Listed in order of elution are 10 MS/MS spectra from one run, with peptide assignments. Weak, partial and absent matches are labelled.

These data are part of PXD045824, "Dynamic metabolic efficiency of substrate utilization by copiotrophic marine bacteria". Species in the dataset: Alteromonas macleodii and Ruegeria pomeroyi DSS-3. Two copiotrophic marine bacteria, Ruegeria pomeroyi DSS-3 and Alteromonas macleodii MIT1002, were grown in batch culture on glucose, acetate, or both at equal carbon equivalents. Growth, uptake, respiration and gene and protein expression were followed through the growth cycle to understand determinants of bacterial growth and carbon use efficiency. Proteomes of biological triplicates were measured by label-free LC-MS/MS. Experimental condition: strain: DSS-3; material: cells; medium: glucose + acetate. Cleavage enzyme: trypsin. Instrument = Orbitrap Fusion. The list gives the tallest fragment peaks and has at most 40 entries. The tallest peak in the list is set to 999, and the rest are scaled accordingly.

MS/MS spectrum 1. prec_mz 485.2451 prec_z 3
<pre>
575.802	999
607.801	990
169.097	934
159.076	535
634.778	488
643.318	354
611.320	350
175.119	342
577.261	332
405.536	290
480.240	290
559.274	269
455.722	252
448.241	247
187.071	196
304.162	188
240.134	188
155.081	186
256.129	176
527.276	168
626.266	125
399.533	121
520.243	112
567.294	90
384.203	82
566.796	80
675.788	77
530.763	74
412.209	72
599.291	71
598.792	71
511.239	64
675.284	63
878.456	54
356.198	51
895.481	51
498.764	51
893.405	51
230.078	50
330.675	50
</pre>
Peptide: APAPGTPSPEAM(+15.99)RR (confidence 90%)
Precursor error: -0.6 ppm | Backbone bonds with an ion: 6 of 13 | Order not shown by the fragments: A1-P2, P7-R13
Interpreted peaks: {"175.119": "y1", "480.240": "y8^2", "530.763": "y9^2", "559.274": "y10^2", "607.801": "y11^2", "405.536": "y11^3", "643.318": "y12^2", "169.097": "b2", "240.134": "b3", "448.241": "y8-64^2", "498.764": "y9-64^2", "527.276": "y10-64^2", "575.802": "y11-64^2", "598.792": "y11-18^2", "599.291": "y11-17^2", "611.320": "y12-64^2", "256.129": "internal PGT"}

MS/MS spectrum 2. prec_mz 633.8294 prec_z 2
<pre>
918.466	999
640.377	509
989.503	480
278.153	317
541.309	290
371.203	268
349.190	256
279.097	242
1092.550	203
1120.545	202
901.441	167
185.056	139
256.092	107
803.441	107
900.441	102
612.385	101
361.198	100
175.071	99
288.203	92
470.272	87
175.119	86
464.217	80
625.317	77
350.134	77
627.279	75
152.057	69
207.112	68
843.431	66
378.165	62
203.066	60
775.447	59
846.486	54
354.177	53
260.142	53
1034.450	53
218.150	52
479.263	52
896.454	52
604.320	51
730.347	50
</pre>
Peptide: RVDVAVYDAMK (confidence 99%)
Precursor error: +0.3 ppm | Backbone bonds with an ion: 8 of 10 | Order not shown by the fragments: R1-D3
Interpreted peaks: {"278.153": "y2", "349.190": "y3", "464.217": "y4", "627.279": "y5", "896.454": "y8", "371.203": "b3", "470.272": "b4", "541.309": "b5", "640.377": "b6", "803.441": "b7", "918.466": "b8", "989.503": "b9", "1120.545": "b10", "260.142": "y2-18", "354.177": "b3-17", "901.441": "b8-17", "612.385": "a6", "775.447": "a7", "1092.550": "a10", "625.317": "precursor-17^2", "279.097": "internal YD", "350.134": "internal YDA", "378.165": "internal VYD"}

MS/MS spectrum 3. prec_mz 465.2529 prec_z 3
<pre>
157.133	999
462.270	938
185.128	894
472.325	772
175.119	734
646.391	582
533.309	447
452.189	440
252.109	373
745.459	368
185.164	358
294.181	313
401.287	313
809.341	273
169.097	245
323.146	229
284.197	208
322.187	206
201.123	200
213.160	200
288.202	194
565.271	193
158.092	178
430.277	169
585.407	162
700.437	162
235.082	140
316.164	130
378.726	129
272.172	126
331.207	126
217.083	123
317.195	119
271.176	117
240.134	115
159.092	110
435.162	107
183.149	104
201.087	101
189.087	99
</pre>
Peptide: NHAEIEDIALLR (confidence 99%)
Precursor error: +0.5 ppm | Backbone bonds with an ion: 10 of 11 | Order not shown by the fragments: N1-H2
Interpreted peaks: {"175.119": "y1", "288.202": "y2", "401.287": "y3", "472.325": "y4", "585.407": "y5", "700.437": "y6", "252.109": "b2", "323.146": "b3", "452.189": "b4", "565.271": "b5", "809.341": "b7", "158.092": "y1-17", "271.176": "y2-17", "235.082": "b2-17", "435.162": "b4-17"}

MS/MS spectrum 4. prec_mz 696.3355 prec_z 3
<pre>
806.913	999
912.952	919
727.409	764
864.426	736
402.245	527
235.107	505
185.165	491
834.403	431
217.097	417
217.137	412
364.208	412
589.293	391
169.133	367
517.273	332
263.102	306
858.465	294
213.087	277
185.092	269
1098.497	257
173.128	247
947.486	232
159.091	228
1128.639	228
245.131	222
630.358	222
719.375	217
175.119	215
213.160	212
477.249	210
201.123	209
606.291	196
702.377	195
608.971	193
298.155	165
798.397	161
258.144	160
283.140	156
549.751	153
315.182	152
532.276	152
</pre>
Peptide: FDPDGFRPQEGNPLDNLR (confidence 90%)
Precursor error: -1.0 ppm | Backbone bonds with an ion: 8 of 17 | Order not shown by the fragments: F1-D2, G5-N12, N16-L17
Interpreted peaks: {"175.119": "y1", "402.245": "y3", "517.273": "y4", "630.358": "y5", "727.409": "y6", "364.208": "y6^2", "806.913": "y14^2", "864.426": "y15^2", "912.952": "y16^2", "608.971": "y16^3", "263.102": "b2", "798.397": "y14-17^2", "235.107": "a2", "185.092": "internal DP-28", "213.087": "internal DP"}

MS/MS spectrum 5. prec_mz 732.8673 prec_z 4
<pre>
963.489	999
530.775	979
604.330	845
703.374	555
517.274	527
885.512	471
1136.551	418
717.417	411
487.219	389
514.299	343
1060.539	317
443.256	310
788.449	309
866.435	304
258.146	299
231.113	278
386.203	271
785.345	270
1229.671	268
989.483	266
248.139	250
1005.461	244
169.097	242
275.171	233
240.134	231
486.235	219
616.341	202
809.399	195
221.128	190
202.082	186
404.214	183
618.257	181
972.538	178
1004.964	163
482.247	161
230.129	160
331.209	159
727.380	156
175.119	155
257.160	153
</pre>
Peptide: QFLDMMEKPDVDHISGLSPAISIEQK (confidence 90%)
Precursor error: -0.3 ppm | Backbone bonds with an ion: 8 of 25 | Order not shown by the fragments: Q1-I14, S15-L17, S22-I23, Q25-K26
Interpreted peaks: {"275.171": "y2", "404.214": "y3", "604.330": "y5", "717.417": "y6", "788.449": "y7", "885.512": "y8", "443.256": "y8^2", "972.538": "y9", "1229.671": "y12", "257.160": "y2-18", "258.146": "y2-17", "386.203": "y3-18", "486.235": "b4-18", "487.219": "b4-17", "618.257": "b5-17", "1005.461": "b8-18", "785.345": "b13-17^2", "248.139": "a2", "169.097": "internal PA"}
Likely co-fragmented peptide: SNFLLHYNFPPYSVGEVGR (3+), giving y1 175.119, b2 202.082, y3 331.209, y5 517.274, y6 616.341, y7 703.374, y8 866.435, y9 963.489, b8 989.483, y10 1060.539, b9 1136.551

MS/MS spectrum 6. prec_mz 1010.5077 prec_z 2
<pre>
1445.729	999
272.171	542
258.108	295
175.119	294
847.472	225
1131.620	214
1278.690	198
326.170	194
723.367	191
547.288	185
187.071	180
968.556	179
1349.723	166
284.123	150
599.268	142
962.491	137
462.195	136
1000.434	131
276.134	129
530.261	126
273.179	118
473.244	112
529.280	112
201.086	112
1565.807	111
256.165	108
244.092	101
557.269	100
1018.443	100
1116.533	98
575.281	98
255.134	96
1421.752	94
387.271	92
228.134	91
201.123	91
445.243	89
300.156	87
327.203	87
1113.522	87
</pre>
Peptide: GEAFGIPGETVDGMNVLSVK (confidence 90%)
Precursor error: +1.3 ppm | Backbone bonds with an ion: 6 of 19 | Order not shown by the fragments: G1-E2, F4-G5, P7-V11, G13-K20
Interpreted peaks: {"847.472": "y8", "962.491": "y9", "1445.729": "y14", "723.367": "y14^2", "187.071": "b2", "258.108": "b3", "462.195": "b5", "575.281": "b6", "557.269": "b6-18", "547.288": "a6", "276.134": "internal AFG", "284.123": "internal PGE", "327.203": "internal NVL", "599.268": "internal PGETVD"}

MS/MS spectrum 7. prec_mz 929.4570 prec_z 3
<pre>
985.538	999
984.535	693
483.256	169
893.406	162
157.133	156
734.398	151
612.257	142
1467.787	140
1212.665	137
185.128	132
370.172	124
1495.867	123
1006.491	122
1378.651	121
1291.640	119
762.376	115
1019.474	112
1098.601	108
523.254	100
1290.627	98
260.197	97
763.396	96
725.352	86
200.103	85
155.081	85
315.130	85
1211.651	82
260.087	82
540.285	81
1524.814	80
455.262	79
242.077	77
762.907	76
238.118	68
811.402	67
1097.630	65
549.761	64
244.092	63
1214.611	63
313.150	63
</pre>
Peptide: GPKAEEAQAAGADIVGAEDLMETIQSGK (confidence 60%)
Interpreted peaks: {"1378.651": "y13", "155.081": "b2", "483.256": "b5", "811.402": "b8", "1291.640": "b14-18", "455.262": "a5"}

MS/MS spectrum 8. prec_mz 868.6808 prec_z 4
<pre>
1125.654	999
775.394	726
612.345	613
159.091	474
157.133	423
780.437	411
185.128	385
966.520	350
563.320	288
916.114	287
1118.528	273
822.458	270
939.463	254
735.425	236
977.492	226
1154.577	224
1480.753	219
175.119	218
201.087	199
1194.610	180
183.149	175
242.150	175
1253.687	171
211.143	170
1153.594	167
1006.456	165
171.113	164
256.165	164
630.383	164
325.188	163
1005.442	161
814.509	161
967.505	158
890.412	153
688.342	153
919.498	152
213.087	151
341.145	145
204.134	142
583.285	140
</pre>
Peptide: AIAESALAGGDDDISRLLAAADEKLDDPDLSSTR (confidence 90%)
Precursor error: -2.1 ppm | Backbone bonds with an ion: 10 of 33 | Order not shown by the fragments: A1-I2, E4-L7, A8-D22, E23-K24, P28-D29, L30-T33
Interpreted peaks: {"175.119": "y1", "563.320": "y5", "775.394": "y7", "890.412": "y8", "1005.442": "y9", "1118.528": "y10", "688.342": "y12^2", "939.463": "y27^3", "185.128": "b2", "256.165": "b3", "157.133": "a2", "242.150": "internal LAG"}
Likely co-fragmented peptide: ARAEALPAWLDSAQPDVALLQEIK (3+), giving b6 612.345, y5 630.383, b8 780.437, y7 814.509, b9 966.520, y10 1125.654, b14 1480.753

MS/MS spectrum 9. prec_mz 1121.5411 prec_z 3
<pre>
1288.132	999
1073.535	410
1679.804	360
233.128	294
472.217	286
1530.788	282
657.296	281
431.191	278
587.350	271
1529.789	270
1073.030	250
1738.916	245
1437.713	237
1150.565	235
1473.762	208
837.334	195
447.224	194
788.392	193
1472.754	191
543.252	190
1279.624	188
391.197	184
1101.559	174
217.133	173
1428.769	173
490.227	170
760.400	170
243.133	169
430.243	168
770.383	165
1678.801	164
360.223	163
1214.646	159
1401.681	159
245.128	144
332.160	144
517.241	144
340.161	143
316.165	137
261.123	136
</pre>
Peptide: TGPYAAGGIPFADGYADYFTLLNERDGGIGGVK (confidence 90%)
Precursor error: -7.1 ppm | Backbone bonds with an ion: 10 of 32 | Order not shown by the fragments: T1-A5, G7-I9, P10-D13, G14-D17, Y18-F19, T20-L21, N23-D26, G27-I29, G30-K33
Interpreted peaks: {"360.223": "y4", "587.350": "y7", "1101.559": "y11", "1214.646": "y12", "1428.769": "y14", "1738.916": "y16", "1073.030": "y20^2", "1288.132": "y24^2", "1401.681": "y27^2", "490.227": "b5", "788.392": "b9", "1279.624": "y24-17^2", "472.217": "b5-18", "543.252": "b6-18", "657.296": "b8-18", "770.383": "b9-18", "760.400": "a9", "217.133": "internal PF-28", "233.128": "internal PY-28", "245.128": "internal PF", "261.123": "internal PY", "316.165": "internal PFA", "332.160": "internal PYA", "431.191": "internal PFAD", "517.241": "internal PYAAGG", "1073.535": "y20^2 M+1"}

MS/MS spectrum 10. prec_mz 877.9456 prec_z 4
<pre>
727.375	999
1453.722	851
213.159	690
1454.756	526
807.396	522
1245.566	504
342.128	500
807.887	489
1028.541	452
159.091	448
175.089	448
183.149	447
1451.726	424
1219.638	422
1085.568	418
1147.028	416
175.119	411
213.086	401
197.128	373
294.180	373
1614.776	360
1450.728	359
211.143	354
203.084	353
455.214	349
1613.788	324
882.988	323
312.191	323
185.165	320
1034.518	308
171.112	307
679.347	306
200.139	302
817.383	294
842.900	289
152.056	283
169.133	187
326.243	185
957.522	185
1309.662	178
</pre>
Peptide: VAGQSGLC(+57.02)WMSPDELLVLVPHGEVGDKLAAMTK (confidence 60%)
Interpreted peaks: {"1219.638": "y12", "1453.722": "y14", "727.375": "y14^2", "882.988": "y17^2", "171.112": "b2", "200.139": "a3", "326.243": "internal LLV", "342.128": "internal PDE", "455.214": "internal PDEL", "159.091": "imm W"}